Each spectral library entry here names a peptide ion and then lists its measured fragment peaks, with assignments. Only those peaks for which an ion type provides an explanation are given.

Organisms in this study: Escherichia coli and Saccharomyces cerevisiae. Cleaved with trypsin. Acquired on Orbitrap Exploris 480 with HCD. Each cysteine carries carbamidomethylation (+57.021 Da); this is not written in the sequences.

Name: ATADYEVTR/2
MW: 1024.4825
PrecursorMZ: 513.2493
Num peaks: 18
136.076 16 immonium Y
145.097 73 a2
155.081 38 b2-H2O
173.092 46 b2
175.119 15 y1
226.119 15 b3-H2O
259.140 5 y2-NH3
276.166 5 y2
288.119 6 int. TAD
375.236 23 y3
479.178 4 int. ADYE
486.265 4 y4-H2O
504.281 27 y4
667.339 62 y5
764.370 4 y6-H2O
782.370 64 y6
853.405 100 y7
954.458 6 y8
Reliability: 99%

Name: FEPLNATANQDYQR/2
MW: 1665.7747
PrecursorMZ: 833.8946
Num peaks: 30
120.081 30 immonium F
158.092 5 y1-NH3
175.119 16 y1
183.149 73 int. PL-CO
186.088 9 int. NA
211.144 40 int. PL
249.123 29 a2
277.118 35 b2
303.178 9 y2
325.187 47 int. PLN
374.170 12 b3
396.223 22 int. PLNA
466.242 26 y3
581.264 18 y4
672.330 3 b6
686.837 13 y12-H2O^2
687.328 19 y12-NH3^2
695.838 45 y12^2
709.326 13 y5
823.370 42 y6
877.378 4 y7-NH3
894.408 59 y7
978.433 4 y8-NH3
995.454 98 y8
1048.476 5 y9-H2O
1066.494 57 y9
1163.508 13 y10-NH3
1180.533 100 y10
1293.612 24 y11
1390.676 39 y12
Reliability: 99%

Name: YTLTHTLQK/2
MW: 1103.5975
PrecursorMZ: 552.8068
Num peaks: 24
129.102 31 y1-H2O
130.087 26 y1-NH3
136.076 100 immonium Y
147.113 25 y1
237.123 52 a2
239.113 12 int. TH
247.108 18 b2-H2O
257.161 6 y2-H2O
258.144 9 y2-NH3
265.118 20 b2
275.172 9 y2
313.680 5 y5^2
360.192 9 b3-H2O
388.255 13 y3
420.754 12 y7^2
462.767 5 y8-NH3^2
471.278 10 y8^2
489.305 22 y4
626.360 19 y5
717.362 8 b6
727.412 31 y6
812.438 6 b7-H2O
840.492 39 y7
941.532 16 y8
Reliability: 99%

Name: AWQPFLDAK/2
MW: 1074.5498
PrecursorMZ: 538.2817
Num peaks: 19
120.081 60 immonium F
129.103 25 y1-H2O
130.086 11 y1-NH3
147.113 22 y1
159.093 25 immonium W
200.139 9 y2-H2O
201.124 36 y2-NH3
218.151 32 y2
230.129 59 a2
258.124 56 b2
333.179 26 y3
376.186 12 int. FLD
400.720 11 y7-H2O^2
446.258 14 y4
473.239 19 int. PFLD
593.330 18 y5
690.382 100 y6
800.430 18 y7-H2O
801.418 40 y7-NH3
Reliability: 99%